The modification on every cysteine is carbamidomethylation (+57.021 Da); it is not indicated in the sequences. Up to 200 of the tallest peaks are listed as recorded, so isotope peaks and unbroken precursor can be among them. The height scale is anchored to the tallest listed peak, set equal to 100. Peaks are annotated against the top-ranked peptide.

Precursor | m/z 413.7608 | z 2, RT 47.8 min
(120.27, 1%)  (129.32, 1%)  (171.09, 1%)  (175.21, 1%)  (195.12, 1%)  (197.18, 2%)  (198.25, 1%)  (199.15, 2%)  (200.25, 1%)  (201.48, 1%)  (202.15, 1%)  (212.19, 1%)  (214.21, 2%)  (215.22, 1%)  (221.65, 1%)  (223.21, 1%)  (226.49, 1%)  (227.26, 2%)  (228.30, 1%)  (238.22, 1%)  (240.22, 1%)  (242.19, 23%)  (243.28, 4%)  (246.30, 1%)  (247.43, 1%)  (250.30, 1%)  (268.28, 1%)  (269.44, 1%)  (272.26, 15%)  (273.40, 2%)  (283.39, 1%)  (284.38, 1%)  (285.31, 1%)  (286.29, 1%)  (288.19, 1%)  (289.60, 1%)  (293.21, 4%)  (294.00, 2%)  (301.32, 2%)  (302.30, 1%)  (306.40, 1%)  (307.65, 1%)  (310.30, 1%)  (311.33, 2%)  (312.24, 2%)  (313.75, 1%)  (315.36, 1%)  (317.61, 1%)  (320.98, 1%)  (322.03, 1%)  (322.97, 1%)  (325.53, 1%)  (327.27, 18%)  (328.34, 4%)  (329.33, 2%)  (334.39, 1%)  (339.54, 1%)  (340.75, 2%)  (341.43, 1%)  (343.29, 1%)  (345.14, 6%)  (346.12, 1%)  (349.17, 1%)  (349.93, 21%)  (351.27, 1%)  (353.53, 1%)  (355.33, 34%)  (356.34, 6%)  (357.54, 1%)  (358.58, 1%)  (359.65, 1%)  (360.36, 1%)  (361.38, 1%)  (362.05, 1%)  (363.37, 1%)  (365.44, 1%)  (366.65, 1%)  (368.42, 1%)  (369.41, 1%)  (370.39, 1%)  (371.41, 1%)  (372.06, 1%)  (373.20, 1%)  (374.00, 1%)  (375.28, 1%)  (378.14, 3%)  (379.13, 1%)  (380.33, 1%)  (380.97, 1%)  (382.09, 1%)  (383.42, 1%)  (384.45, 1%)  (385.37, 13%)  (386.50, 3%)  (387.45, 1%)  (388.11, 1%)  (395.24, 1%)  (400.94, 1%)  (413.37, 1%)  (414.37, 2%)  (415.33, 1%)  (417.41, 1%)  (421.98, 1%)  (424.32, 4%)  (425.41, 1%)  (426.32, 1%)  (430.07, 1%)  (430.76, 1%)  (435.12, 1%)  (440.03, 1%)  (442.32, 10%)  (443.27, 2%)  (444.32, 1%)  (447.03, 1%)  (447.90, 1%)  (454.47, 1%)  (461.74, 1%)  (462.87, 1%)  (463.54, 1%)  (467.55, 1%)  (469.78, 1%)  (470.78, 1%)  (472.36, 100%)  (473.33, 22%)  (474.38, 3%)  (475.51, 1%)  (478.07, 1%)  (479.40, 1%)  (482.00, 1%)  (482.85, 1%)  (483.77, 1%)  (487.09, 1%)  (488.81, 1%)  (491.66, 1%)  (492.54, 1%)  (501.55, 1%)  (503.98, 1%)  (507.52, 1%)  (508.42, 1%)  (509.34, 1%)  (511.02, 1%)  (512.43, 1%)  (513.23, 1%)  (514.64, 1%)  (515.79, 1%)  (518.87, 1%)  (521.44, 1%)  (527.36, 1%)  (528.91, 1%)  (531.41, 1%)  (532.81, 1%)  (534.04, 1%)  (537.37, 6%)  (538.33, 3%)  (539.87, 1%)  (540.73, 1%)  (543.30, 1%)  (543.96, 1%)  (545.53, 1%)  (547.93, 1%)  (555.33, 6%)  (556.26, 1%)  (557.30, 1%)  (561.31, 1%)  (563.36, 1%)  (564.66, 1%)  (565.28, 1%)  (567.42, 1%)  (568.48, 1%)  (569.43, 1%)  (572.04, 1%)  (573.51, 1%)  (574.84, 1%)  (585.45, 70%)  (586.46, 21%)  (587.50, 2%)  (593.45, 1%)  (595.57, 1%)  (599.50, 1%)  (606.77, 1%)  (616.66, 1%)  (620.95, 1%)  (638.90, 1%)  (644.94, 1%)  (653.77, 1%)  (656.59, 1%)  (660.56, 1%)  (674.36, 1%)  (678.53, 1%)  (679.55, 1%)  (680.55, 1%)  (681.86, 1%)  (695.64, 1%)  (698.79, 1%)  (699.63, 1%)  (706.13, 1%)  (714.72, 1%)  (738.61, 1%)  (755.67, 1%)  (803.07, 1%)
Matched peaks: 272.26 = y2, 385.37 = y3, 472.36 = y4, 585.45 = y5, 293.21 = y5^2+, 349.93 = y6^2+, 242.19 = b3, 355.33 = b4, 442.32 = b5, 555.33 = b6, 424.32 = b5-H2O, 537.37 = b6-H2O, 214.21 = a3, 327.27 = a4, 356.34 = b4 13C, 386.50 = y3 13C, 425.41 = b5-H2O 13C, 443.27 = b5 13C, 473.33 = y4 13C, 538.33 = b6-H2O 13C, 556.26 = b6 13C, 586.46 = y5 13C
Possible sequences:
1. AGIISIPR (99%)
Modified residues: none | Chemical formula: C37H67N11O10 | Monoisotopic mass: 825.5072 Da | Intensity explained: 76% | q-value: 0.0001 | Protein match: Leucine rich repeat containing 71 (LRRC71, A0A8V1AFY7) | Species: Gallus gallus | Order not shown by the fragments: A1-G2, P7-R8

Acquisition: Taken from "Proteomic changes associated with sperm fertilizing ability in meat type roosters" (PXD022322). The sample is from Gallus gallus. The digestion used trypsin. Spectra from LTQ Orbitrap Velos. Expect fragment mass errors of up to 0.5 m/z.